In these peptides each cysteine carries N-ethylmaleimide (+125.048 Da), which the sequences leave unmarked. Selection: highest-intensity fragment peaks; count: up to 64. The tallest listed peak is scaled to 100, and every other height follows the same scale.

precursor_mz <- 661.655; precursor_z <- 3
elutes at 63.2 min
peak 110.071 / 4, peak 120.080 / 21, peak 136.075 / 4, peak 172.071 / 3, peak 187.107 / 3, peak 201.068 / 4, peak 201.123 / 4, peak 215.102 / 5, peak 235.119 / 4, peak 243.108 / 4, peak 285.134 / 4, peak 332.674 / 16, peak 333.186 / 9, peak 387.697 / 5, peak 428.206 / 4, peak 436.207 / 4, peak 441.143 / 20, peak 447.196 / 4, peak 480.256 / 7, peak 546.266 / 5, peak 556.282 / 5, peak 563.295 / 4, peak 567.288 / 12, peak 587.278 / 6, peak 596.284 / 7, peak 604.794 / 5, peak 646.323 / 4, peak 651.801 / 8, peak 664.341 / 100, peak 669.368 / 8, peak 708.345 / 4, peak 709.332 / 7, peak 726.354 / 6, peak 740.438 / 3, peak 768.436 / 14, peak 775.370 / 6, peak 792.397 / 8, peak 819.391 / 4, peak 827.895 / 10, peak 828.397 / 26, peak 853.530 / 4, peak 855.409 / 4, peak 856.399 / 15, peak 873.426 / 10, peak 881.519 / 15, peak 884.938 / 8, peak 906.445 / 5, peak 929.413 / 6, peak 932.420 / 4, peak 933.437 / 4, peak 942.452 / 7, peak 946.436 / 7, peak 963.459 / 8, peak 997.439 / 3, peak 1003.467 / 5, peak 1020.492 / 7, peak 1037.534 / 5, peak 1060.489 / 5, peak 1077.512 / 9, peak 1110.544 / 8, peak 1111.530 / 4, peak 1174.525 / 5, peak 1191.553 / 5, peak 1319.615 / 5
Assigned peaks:
110.071  imm. H
120.080  imm. F
136.075  imm. Y
172.071  internal-GN
235.119  internal-PH
243.108  internal-NQ
332.674  y6++
333.186  y3
387.697  y7-H2O++
428.206  b7-H2O++
447.196  b4-NH3
480.256  y4
546.266  b5-NH3
563.295  b5
567.288  y5
587.278  b10-H2O++
596.284  b10++
646.323  y6-H2O
651.801  b11-NH3++
664.341  y6
708.345  b6-H2O
709.332  b6-NH3
726.354  b6
775.370  y7-NH3
792.397  y7
855.409  b7-H2O
856.399  b7-NH3
873.426  b7
906.445  y8
946.436  y9-NH3
963.459  y9
1003.467  b8-NH3
1020.492  b8
1060.489  b9-NH3
1077.512  b9
1110.544  y10
1174.525  b10-NH3
1191.553  b10
1319.615  b11
Sequence: QTPHVYFFGNQPSFGTR
ID confidence: confident
Modified residues: none
Chemical formula: C92H127N25O25
Theoretical neutral mass: 1981.9435 Da
Explained intensity: 67%
Cleavages seen: 10 of 16
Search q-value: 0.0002
Observed mass: 1981.943 Da
Stretches of unproven order: Q1-V5, G15-R17

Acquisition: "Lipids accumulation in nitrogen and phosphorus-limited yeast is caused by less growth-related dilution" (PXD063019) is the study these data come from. The study covers Yarrowia lipolytica and Rhodotorula toruloides. Conditions of this sample: strain: IFO0880; material: cells; method: label-free data-dependent acquisition, Orbitrap Fusion Lumos. Enzyme used for proteolysis: trypsin. Fragment ions were generated by HCD.